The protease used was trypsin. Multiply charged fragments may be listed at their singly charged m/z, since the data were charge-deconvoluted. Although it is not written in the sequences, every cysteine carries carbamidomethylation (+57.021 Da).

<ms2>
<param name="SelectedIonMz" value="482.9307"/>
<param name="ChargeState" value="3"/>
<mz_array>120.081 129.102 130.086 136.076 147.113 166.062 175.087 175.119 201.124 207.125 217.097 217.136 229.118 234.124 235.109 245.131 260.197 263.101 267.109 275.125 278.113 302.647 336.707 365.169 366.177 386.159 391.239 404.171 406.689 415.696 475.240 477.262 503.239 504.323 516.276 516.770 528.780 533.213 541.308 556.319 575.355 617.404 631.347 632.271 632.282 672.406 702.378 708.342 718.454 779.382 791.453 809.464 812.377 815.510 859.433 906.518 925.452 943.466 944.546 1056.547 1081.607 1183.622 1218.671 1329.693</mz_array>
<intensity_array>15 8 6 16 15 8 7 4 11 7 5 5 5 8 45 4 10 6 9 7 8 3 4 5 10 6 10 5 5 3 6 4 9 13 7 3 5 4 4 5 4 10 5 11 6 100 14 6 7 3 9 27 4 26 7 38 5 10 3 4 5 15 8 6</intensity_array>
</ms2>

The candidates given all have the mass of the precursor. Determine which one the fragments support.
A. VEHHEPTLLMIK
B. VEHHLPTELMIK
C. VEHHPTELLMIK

The answer is A. Looking at matched b and y ions, we get 20 for A, 14 for B and 16 for C.

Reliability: 99%
Labelled peaks:
129.102 y1-H2O
130.086 y1-NH3
147.113 y1
201.124 a2
229.118 b2
260.197 y2
365.169 b6 2+
366.177 b3
386.159 internal EHH-H2O
391.239 y3
404.171 internal EHH
406.689 b7-H2O 2+
415.696 b7 2+
475.240 a4
477.262 precursor-NH3 3+
503.239 b4
504.323 y4
528.780 b9 2+
533.213 internal EHHE
541.308 y9 2+
556.319 internal PTLLM
617.404 y5
632.282 b5
718.454 y6
812.377 b7-H2O
815.510 y7
925.452 b8-H2O
943.466 b8
944.546 y8
1056.547 b9
1081.607 y9
1218.671 y10
1329.693 y11-H2O